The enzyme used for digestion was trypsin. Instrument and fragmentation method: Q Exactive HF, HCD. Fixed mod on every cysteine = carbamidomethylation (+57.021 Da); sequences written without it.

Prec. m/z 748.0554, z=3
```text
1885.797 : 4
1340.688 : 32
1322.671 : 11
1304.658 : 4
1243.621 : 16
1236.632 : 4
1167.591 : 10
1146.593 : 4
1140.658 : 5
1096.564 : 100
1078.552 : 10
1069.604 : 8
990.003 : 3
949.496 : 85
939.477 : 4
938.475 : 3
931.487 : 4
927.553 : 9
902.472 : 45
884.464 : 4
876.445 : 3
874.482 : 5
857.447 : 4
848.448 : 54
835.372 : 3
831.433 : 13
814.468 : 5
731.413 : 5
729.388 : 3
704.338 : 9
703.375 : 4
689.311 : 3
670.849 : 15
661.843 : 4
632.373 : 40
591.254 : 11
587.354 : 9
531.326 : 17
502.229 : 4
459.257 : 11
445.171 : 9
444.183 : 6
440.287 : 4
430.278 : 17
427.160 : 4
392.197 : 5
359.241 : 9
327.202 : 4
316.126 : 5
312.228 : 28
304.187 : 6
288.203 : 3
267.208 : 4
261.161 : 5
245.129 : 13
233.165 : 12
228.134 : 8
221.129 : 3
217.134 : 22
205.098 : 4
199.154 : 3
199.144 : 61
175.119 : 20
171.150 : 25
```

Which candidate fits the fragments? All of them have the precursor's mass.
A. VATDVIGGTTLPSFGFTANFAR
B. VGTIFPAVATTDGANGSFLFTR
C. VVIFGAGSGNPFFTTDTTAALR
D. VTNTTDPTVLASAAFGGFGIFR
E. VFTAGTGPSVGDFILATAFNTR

VVIFGAGSGNPFFTTDTTAALR (C).

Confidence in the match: 0.99
Annotation: y10 at 1096.564 | y9 at 949.496 | b2 at 199.144 | y8 at 848.448 | b10 at 902.472 | y6 at 632.373 | y12 at 1340.688 | b3 at 312.228 | a2 at 171.150 | internal PF-CO at 217.134 | y1 at 175.119 | y5 at 531.326 | y4 at 430.278 | y12++ at 670.849 | internal PF at 245.129 | internal IF-CO at 233.165 | y12-H2O at 1322.671 | y10-H2O at 1078.552 | y3 at 359.241 | b6 at 587.354 | b8 at 731.413 | a10 at 874.482 | internal GSGN at 316.126 | internal IF at 261.161 | internal PFF at 392.197 | b12 at 1146.593 | y12-H2O++ at 661.843 | internal FG at 205.098 | b10-H2O at 884.464 | y9-H2O at 931.487 | y2 at 288.203 | y7-H2O at 729.388
Another precursor seems to contribute: AGLINVLIEIPAGSK (2+, m/z 747.95): y5 at 459.257 | y8 at 814.468 | y9 at 927.553 | y11 at 1140.658